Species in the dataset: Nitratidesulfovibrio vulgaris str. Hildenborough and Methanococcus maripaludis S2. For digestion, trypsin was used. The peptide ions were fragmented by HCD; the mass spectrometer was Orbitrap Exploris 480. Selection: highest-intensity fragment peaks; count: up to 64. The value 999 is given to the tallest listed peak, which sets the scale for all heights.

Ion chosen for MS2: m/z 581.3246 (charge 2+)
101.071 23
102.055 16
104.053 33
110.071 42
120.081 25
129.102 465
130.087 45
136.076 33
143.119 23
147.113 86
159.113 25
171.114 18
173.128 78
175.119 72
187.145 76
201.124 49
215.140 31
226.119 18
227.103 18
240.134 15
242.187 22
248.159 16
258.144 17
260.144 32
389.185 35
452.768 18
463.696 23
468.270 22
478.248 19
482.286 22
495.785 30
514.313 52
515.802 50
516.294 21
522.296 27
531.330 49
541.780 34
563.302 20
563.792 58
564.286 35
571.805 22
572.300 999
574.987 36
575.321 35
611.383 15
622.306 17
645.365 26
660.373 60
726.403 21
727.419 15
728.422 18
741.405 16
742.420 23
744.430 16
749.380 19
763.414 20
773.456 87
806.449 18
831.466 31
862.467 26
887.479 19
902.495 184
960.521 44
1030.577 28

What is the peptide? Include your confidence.
1. MKELETAIAR, high

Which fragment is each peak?
imm E = 102.055 | imm M = 104.053 | y1 = 175.119 | b2 = 260.144 | b3 = 389.185 | y9^2 = 515.802 | y5 = 531.330 | y6 = 660.373 | y7 = 773.456 | y8 = 902.495 | y9 = 1030.577